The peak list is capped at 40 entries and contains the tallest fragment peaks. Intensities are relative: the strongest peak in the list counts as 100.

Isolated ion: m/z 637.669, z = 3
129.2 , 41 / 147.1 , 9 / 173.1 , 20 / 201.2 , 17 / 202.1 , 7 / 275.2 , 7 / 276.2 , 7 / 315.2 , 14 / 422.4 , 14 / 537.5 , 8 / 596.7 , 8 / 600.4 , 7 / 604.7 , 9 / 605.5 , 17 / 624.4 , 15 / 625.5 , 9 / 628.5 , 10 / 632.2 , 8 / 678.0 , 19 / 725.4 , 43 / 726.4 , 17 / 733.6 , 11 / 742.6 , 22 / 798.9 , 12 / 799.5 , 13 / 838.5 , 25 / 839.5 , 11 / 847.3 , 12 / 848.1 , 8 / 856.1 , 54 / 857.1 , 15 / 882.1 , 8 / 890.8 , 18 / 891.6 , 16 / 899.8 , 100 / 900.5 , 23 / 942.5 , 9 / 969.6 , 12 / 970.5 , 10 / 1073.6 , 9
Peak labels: y1-H2O = 129.2, y1 = 147.1, a2 = 173.1, b2 = 201.2, y2 = 275.2, b3 = 315.2, y3 = 422.4, b9++ or y4 = 537.5, y15+++ = 600.4, y5 = 624.4, y11++ = 678.0, y6 = 725.4, y6 isotope = 726.4, y12-H2O++ = 733.6, y12++ = 742.6, y13++ = 798.9, y7 = 838.5, y7 isotope = 839.5, y14++ = 856.1, y15++ = 899.8, b8 = 942.5, y8 = 969.6, b9 = 1073.6
Hits:
#1 ISNLEKEQMLTSDFKK (very strong, 99%)
PTMs: none | Molecular formula: C83H139N21O28S | Theoretical neutral mass: 1909.9819 Da | Cleavages seen: 12 of 15 | Protein: Mis18-binding protein 1 (MIS18BP1, Q6P0N0) | Measured neutral mass: 1909.985 Da | Residues whose order the peaks leave open: K6-Q8, S12-D13

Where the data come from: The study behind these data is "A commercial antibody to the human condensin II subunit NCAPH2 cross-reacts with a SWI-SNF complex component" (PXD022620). This one is from Homo sapiens. Proteins were cut into peptides with trypsin. These are HCD spectra. Fragment m/z values are accurate only to about 0.5.